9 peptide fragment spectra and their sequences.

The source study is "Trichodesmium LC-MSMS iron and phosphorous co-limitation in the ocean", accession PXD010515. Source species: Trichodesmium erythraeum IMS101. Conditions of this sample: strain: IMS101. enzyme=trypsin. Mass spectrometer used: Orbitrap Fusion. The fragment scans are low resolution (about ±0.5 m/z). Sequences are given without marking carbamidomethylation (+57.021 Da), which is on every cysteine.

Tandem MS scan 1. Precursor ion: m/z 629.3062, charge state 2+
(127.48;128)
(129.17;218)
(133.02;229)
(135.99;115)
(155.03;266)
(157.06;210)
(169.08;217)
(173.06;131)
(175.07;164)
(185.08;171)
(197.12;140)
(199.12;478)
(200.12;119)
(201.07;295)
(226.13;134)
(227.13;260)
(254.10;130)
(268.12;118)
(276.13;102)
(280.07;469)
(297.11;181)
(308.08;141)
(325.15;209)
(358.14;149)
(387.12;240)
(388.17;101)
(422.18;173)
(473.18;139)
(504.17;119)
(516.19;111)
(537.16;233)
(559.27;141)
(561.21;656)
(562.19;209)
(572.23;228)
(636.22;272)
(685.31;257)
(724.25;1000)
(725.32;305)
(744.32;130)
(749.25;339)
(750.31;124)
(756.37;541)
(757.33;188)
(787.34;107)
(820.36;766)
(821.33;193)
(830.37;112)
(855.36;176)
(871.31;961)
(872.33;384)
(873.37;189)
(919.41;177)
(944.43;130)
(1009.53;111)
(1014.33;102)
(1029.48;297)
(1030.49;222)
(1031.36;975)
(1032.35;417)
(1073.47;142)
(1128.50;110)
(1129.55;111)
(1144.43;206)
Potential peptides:
1. ILCFYGNNTR - firm, 99%
PTMs: only the fixed ones | Chemical formula: C55H84N16O16S | Calculated mass: 1256.5972 Da | Mass error: +0.5 ppm | Protein's organism: Trichodesmium erythraeum
Peak annotations: {"Y immonium": 135.99, "y_1-H2O": 157.06, "y_1": 175.07, "a_2": 199.12, "b_2": 227.13, "y_2": 276.13, "b_3": 387.12, "y_4": 504.17, "b_4-H2O": 516.19, "y_5": 561.21, "y_5 iso1": 562.19, "y_6": 724.25, "y_6 iso1": 725.32, "y_7": 871.31, "y_7 iso1": 872.33, "y_8-NH3": 1014.33, "y_8": 1031.36, "y_8 iso1": 1032.35, "y_9": 1144.43}

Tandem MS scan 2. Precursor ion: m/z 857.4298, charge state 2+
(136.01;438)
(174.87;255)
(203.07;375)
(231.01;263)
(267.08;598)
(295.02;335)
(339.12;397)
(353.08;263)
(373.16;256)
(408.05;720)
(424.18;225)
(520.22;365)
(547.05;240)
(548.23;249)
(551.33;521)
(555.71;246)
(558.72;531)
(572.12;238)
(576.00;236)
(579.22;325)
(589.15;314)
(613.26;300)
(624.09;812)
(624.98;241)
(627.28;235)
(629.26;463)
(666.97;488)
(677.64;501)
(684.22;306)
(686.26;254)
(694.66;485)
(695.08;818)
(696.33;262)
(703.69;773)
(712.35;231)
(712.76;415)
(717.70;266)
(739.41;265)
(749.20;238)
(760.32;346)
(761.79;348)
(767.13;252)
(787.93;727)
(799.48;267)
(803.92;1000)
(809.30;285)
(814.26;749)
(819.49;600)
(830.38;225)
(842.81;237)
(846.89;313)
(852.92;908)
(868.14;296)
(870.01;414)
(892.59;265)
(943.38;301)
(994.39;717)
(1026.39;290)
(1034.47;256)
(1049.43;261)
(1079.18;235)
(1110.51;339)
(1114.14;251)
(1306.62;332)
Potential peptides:
1. M[+15.9949]FIEAYGAEAGNLALK - good, 90%
PTMs: oxidation on M1 | Chemical formula: C77H120N18O24S | Calculated mass: 1712.8444 Da | Mass error: +0.4 ppm | Protein's organism: Trichodesmium erythraeum
Peak annotations: {"Y immonium": 136.01, "a_2": 267.08, "b_2": 295.02, "b_3": 408.05, "y_7": 686.26, "y_10": 943.38, "y_13": 1306.62}

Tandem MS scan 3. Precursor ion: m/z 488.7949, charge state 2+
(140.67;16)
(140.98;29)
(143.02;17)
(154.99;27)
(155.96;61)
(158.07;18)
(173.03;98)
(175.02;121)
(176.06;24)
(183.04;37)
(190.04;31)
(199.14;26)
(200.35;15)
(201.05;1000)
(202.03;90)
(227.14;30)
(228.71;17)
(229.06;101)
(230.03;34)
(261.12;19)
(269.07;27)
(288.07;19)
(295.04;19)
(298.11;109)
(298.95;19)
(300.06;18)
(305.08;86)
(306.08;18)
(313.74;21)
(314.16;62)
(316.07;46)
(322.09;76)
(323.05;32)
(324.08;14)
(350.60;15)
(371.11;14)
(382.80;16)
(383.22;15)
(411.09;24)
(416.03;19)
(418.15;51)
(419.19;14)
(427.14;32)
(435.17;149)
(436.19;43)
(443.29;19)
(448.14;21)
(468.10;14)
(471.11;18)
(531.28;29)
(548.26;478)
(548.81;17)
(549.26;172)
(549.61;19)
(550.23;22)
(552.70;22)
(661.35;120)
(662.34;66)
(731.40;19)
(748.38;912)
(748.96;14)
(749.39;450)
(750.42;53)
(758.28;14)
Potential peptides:
1. DISIIIFR - firm, 99%
PTMs: none | Chemical formula: C46H77N11O12 | Calculated mass: 975.5753 Da | Mass error: -0.1 ppm | Protein's organism: Trichodesmium erythraeum
Peak annotations: {"y_1": 175.02, "a_2": 201.05, "b_2": 229.06, "b_3-H2O": 298.11, "y_2-NH3": 305.08, "b_3": 316.07, "y_2": 322.09, "b_4-H2O": 411.09, "y_3-NH3": 418.15, "y_3-NH3 iso1": 419.19, "y_3": 435.17, "y_3 iso1": 436.19, "y_4-NH3": 531.28, "y_4": 548.26, "y_5": 661.35, "y_5 iso1": 662.34, "y_6": 748.38}

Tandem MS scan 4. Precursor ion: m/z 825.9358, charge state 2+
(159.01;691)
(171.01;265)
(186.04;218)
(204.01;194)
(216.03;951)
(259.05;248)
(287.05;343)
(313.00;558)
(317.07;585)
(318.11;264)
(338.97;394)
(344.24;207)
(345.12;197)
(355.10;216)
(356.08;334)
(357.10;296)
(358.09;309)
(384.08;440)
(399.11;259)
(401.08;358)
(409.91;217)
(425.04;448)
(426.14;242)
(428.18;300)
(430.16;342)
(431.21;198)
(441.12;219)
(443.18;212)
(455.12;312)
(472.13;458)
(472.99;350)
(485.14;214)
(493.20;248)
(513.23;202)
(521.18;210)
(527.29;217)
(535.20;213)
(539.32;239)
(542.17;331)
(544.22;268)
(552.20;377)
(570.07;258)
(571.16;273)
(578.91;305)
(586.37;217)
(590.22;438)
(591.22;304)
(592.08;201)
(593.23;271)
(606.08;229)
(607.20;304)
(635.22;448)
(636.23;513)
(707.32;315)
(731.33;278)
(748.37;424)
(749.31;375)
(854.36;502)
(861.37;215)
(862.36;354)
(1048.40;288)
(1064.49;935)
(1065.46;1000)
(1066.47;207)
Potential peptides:
1. SGAANWPLFNYLLGK - firm, 99%
PTMs: none | Chemical formula: C79H115N19O20 | Calculated mass: 1649.8566 Da | Mass error: +0.3 ppm | Protein's organism: Trichodesmium erythraeum
Peak annotations: {"W immonium": 159.01, "y_2-H2O": 186.04, "y_2": 204.01, "b_3": 216.03, "a_4": 259.05, "b_4": 287.05, "y_3": 317.07, "b_5-NH3": 384.08, "b_5": 401.08, "y_4": 430.16, "b_6-NH3": 570.07, "y_5": 593.23, "y_6": 707.32, "y_7": 854.36, "y_9": 1064.49}

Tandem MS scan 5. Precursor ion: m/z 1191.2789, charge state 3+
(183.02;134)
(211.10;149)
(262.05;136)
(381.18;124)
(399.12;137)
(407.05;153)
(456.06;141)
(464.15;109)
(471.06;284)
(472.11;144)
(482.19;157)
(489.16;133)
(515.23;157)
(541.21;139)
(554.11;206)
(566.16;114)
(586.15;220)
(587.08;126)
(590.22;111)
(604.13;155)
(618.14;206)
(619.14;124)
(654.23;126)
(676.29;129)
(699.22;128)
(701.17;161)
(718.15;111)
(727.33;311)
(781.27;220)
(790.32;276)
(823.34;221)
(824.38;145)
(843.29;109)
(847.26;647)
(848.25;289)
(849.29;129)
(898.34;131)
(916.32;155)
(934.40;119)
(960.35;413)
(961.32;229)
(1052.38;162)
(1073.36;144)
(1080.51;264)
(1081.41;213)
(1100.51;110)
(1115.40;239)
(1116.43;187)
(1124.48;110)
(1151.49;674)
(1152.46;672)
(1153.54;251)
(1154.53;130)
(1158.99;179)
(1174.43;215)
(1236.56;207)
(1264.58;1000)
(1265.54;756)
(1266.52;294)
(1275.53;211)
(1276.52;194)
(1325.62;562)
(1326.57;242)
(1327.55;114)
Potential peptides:
1. VLLVNHFQEAIPLSTTAM[+15.9949]SEVTTILGGEDNIDK - good, 90%
PTMs: oxidation on M18 | Chemical formula: C156H255N39O54S | Calculated mass: 3570.8127 Da | Mass error: +0.6 ppm | Protein's organism: Trichodesmium erythraeum
Peak annotations: {"y_2": 262.05, "y_4": 489.16, "y_5-H2O": 586.15, "y_5": 604.13, "b_6": 676.29, "b_14²⁺": 781.27, "y_7": 790.32, "b_7": 823.34, "b_7 iso1": 824.38, "y_8": 847.26, "y_8 iso1": 848.25, "b_8-NH3": 934.40, "y_9": 960.35, "y_9 iso1": 961.32, "y_10": 1073.36, "b_9": 1080.51, "b_9 iso1": 1081.41, "b_10": 1151.49, "y_11": 1174.43, "a_11": 1236.56, "b_11": 1264.58, "b_11 iso1": 1265.54, "y_12": 1275.53, "y_12 iso1": 1276.52}

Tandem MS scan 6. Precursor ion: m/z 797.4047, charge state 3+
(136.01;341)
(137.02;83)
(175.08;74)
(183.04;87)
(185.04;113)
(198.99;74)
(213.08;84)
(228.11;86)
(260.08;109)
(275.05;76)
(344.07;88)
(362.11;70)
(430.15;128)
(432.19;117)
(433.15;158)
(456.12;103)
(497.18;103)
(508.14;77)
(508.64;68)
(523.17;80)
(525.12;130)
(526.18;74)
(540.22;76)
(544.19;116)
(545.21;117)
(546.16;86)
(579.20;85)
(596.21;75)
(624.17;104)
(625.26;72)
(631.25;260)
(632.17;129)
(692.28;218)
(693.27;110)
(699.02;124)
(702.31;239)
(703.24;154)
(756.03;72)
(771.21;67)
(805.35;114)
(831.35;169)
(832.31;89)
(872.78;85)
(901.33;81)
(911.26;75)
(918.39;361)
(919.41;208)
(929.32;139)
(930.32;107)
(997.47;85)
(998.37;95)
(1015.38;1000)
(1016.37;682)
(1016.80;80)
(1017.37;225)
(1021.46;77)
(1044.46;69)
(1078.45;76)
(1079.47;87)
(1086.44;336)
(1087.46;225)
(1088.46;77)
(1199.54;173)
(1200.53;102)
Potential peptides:
1. FSYGLPTYYVIAPSEASANLAR - firm, 99%
PTMs: none | Chemical formula: C111H164N26O33 | Calculated mass: 2389.1954 Da | Mass error: -1.3 ppm | Protein's organism: Trichodesmium erythraeum
Peak annotations: {"Y immonium": 136.01, "y_1": 175.08, "y_4-NH3": 456.12, "y_10²⁺": 508.14, "a_5": 540.22, "y_5": 544.19, "b_10²⁺": 596.21, "y_6": 631.25, "y_6 iso1": 632.17, "y_7": 702.31, "b_14-H2O²⁺": 771.21, "y_8": 831.35, "y_8 iso1": 832.31, "y_9-NH3 or a_8": 901.33, "b_8-H2O": 911.26, "y_9": 918.39, "y_9 iso1": 919.41, "b_8": 929.32, "y_19²⁺ or y_10-H2O": 997.47, "y_10-NH3": 998.37, "y_10": 1015.38, "y_20²⁺": 1078.45, "y_11": 1086.44, "y_11 iso1": 1087.46, "y_12": 1199.54, "y_12 iso1": 1200.53}

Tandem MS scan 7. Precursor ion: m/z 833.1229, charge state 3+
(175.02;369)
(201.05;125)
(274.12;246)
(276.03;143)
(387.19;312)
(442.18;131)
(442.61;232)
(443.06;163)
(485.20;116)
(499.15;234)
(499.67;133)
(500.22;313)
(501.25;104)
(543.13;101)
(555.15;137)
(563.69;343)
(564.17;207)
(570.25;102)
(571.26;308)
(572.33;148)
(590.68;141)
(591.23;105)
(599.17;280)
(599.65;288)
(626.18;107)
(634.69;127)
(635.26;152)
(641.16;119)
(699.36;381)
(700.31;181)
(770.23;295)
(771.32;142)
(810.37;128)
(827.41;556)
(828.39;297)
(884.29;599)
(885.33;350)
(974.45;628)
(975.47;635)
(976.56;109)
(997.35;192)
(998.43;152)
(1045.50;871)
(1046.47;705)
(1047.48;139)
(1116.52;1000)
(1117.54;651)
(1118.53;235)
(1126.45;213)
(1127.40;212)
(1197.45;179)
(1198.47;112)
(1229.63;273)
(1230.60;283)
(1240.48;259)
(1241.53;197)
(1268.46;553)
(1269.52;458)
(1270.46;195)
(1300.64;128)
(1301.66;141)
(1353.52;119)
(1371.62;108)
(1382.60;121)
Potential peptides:
1. IRGDQAENIEAAIAAFQQALLVR - firm, 99%
PTMs: none | Chemical formula: C109H181N33O34 | Calculated mass: 2496.3449 Da | Mass error: +0.8 ppm | Protein's organism: Trichodesmium erythraeum
Peak annotations: {"y_1": 175.02, "y_2": 274.12, "y_3": 387.19, "b_4": 442.18, "b_8²⁺": 442.61, "b_9²⁺": 499.15, "y_4": 500.22, "y_4 iso1": 501.25, "b_10²⁺": 563.69, "b_5": 570.25, "y_5": 571.26, "y_5 iso1": 572.33, "b_11-NH3²⁺ or b_11-H2O²⁺": 590.68, "b_11²⁺": 599.65, "b_12-NH3²⁺ or b_12-H2O²⁺": 626.18, "b_12²⁺": 635.26, "b_6": 641.16, "y_6": 699.36, "y_6 iso1": 700.31, "b_7": 770.23, "b_7 iso1": 771.32, "y_7-NH3": 810.37, "y_7": 827.41, "y_7 iso1": 828.39, "b_8": 884.29, "b_8 iso1": 885.33, "y_8": 974.45, "b_9": 997.35, "b_9 iso1": 998.43, "y_9": 1045.50, "y_9 iso1": 1046.47, "y_10": 1116.52, "y_10 iso1": 1117.54, "b_10": 1126.45, "b_11": 1197.45, "b_11 iso1": 1198.47, "y_11": 1229.63, "b_12": 1268.46, "b_12 iso1": 1269.52, "y_12": 1300.64, "y_13": 1371.62}

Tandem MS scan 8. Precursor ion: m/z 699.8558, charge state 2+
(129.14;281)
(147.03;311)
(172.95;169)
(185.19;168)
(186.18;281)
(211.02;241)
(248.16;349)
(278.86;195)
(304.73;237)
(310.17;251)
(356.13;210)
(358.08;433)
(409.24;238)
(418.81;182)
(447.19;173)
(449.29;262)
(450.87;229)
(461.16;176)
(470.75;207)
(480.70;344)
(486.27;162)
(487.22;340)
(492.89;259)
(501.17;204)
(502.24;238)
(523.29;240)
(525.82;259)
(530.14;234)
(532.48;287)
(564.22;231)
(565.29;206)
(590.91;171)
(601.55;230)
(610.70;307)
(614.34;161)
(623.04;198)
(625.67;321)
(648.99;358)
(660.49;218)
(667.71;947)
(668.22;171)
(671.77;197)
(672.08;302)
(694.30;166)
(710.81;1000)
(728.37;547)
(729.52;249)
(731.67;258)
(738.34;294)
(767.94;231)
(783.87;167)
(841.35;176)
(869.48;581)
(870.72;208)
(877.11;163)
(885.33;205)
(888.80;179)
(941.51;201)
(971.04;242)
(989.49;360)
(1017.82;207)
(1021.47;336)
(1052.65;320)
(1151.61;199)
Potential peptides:
1. [-17.0265]-QVM[+15.9949]ATHASNIVTK - firm, 99%
PTMs: cyclisation to pyroglutamate on the N-terminus and oxidation on M3 | Chemical formula: C59H99N17O20S | Calculated mass: 1397.6973 Da | Mass error: -0.2 ppm | Protein's organism: Trichodesmium erythraeum
Peak annotations: {"y_1-H2O": 129.14, "y_1": 147.03, "b_2": 211.02, "y_2": 248.16, "b_3": 358.08, "a_5": 502.24, "b_5": 530.14, "b_7": 738.34, "y_8": 869.48, "b_10": 1052.65, "b_11": 1151.61}

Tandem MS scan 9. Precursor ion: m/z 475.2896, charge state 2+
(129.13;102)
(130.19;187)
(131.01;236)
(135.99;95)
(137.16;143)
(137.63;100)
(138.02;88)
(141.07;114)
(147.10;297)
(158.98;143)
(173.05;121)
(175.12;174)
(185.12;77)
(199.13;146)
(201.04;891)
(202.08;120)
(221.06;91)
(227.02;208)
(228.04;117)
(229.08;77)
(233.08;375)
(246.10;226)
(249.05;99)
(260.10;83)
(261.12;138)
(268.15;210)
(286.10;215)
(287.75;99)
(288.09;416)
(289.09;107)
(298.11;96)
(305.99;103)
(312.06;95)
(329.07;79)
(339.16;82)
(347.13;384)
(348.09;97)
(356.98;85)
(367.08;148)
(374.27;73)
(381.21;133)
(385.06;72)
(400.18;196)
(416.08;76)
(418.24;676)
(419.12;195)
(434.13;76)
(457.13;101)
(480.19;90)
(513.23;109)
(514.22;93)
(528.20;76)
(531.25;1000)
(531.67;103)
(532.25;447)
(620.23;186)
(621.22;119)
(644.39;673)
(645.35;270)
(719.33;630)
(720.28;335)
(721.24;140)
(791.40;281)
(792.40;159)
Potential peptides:
1. GTFLIATVK - firm, 99%
PTMs: none | Chemical formula: C45H76N10O12 | Calculated mass: 948.5644 Da | Mass error: +0.2 ppm | Protein's organism: Trichodesmium erythraeum
Peak annotations: {"a_2": 131.01, "b_2-H2O": 141.07, "y_1": 147.10, "b_2": 158.98, "y_2": 246.10, "b_3-H2O": 288.09, "b_3": 305.99, "y_3-H2O": 329.07, "y_3": 347.13, "y_4-H2O": 400.18, "y_4": 418.24, "y_5-H2O": 513.23, "y_5": 531.25, "y_6": 644.39, "y_6 iso1": 645.35, "y_7": 791.40, "y_7 iso1": 792.40}